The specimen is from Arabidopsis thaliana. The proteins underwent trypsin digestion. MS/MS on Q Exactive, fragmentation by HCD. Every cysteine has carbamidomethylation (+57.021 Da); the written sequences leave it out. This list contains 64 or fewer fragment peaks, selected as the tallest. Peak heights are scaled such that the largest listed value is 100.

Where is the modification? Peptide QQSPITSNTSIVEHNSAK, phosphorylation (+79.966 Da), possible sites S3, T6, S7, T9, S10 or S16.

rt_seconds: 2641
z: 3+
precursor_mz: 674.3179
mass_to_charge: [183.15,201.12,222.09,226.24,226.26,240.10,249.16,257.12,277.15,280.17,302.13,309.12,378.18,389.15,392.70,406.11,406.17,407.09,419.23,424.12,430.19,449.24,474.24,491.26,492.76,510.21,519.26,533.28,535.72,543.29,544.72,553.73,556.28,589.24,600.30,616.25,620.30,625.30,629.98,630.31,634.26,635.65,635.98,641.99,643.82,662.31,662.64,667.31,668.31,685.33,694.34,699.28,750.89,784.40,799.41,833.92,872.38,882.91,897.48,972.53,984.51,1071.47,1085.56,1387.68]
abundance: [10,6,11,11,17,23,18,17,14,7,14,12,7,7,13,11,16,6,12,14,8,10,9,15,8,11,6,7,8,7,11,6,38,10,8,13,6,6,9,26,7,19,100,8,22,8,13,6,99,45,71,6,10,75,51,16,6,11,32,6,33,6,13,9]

The site is S3, that is, QQS(+79.97)PITSNTSIVEHNSAK. The modification must be on S3, not on T6, to fit b_3 at 424.12, y_13 2+ at 694.34 and y_15 2+ at 799.41. A fit to y_12 2+ at 643.82, y_13 2+ at 694.34 and y_15 2+ at 799.41 is obtained with S3 and not with S7. y_12 2+ at 643.82, y_13 2+ at 694.34 and y_15 2+ at 799.41 can be matched with the modification on S3, but not with it on T9.

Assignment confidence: 99%
Fragment assignments: 419.23: y_4, 556.28: y_5, 685.33: y_6, 784.40: y_7, 392.70: y_7 2+, 897.48: y_8, 449.24: y_8 2+, 984.51: y_9, 492.76: y_9 2+, 1085.56: y_10, 543.29: y_10 2+, 600.30: y_11 2+, 643.82: y_12 2+, 1387.68: y_13, 694.34: y_13 2+, 750.89: y_14 2+, 799.41: y_15 2+, 533.28: y_15 3+, 882.91: y_16 2+, 257.12: b_2, 424.12: b_3, 634.26: b_5, 201.12: y_2-NH3, 667.31: y_6-H2O, 833.92: y_16-H3PO4 2+, 240.10: b_2-NH3, 406.11: b_3-H2O, 407.09: b_3-NH3, 616.25: b_5-H2O, 668.31: parent-H2O 3+